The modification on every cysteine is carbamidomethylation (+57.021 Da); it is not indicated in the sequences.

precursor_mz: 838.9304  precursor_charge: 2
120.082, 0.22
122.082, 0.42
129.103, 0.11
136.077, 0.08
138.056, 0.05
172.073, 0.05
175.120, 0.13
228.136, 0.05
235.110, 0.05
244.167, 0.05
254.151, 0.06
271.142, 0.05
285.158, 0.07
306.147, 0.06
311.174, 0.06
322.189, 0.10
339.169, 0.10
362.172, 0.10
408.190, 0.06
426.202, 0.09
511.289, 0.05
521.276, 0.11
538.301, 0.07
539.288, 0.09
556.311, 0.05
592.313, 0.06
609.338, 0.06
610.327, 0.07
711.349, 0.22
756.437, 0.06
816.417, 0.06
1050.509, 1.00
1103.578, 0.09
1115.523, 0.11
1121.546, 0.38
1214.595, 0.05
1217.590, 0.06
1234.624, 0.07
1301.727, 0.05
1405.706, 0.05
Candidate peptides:
1. ATVGNLAPNQPYEFR: 99%
Modifications: none
Monoisotopic mass: 1675.8318 Da
Mass error: +8.6 ppm
Backbone bonds with an ion: 7 of 14
Order taken from the database: A1-V3, G4-N5, P8-Q10, P11-E13
Marked peaks: 175.120 = y1; 322.189 = y2; 711.349 = y5; 1050.509 = y8; 1121.546 = y9; 1234.624 = y10; 1405.706 = y12; 556.311 = b6; 1217.590 = y10-NH3; 254.151 = b3-H2O; 311.174 = b4-H2O; 426.202 = b5-NH3; 538.301 = b6-H2O; 539.288 = b6-NH3; 609.338 = b7-H2O; 610.327 = b7-NH3; 244.167 = a3; 172.073 = internal-GN; 228.136 = internal-NL; 271.142 = internal-VGN; 285.158 = internal-GNL; 120.082 = imm F; 136.077 = imm Y

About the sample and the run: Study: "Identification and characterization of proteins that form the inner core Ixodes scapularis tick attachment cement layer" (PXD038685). Species listed for the study: Ixodes scapularis and Oryctolagus cuniculus. Experimental condition: extract: urea protein extract, trypsin digest. Proteins were digested with trypsin. Spectrometer: Q Exactive HF.